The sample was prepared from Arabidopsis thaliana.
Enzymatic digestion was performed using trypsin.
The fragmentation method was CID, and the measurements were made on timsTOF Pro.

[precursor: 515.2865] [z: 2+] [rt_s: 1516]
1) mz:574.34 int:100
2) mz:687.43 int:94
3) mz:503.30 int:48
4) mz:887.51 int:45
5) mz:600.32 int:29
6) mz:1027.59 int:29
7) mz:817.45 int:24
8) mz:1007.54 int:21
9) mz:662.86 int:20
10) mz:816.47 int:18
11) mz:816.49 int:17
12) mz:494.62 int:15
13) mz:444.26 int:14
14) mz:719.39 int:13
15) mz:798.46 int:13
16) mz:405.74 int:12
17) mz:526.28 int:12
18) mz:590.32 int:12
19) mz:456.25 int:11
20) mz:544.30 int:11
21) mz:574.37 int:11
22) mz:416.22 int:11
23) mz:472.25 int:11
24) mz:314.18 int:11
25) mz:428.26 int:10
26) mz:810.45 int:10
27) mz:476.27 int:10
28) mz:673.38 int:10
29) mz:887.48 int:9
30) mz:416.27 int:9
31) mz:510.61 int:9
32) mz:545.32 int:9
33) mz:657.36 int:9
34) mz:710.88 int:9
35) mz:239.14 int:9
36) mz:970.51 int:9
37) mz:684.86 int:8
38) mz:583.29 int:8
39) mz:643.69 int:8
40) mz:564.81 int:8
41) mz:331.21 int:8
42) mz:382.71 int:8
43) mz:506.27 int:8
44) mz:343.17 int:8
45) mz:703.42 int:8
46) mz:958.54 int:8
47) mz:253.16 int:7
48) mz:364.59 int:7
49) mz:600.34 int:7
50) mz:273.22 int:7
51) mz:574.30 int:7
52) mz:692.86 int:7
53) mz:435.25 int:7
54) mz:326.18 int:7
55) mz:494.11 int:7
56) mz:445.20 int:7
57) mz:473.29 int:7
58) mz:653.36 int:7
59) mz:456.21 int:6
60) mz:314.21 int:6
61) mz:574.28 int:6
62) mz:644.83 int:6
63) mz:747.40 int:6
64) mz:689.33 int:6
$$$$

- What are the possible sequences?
  1. AAAELASQLR | very strong

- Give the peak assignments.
  416.27 is y3 | 503.30 is y4 | 574.34 is y5 | 687.43 is y6 | 816.47 is y7 | 887.51 is y8 | 444.26 is y8^2 | 958.54 is y9 | 343.17 is b4 | 456.25 is b5 | 798.46 is y7-H2O | 435.25 is y8-H2O^2

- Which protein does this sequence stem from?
  Hydroxyethylthiazole kinase (THIM, Q9LIQ4), residues 87 to 96; it is shared, with other genes numbering 2.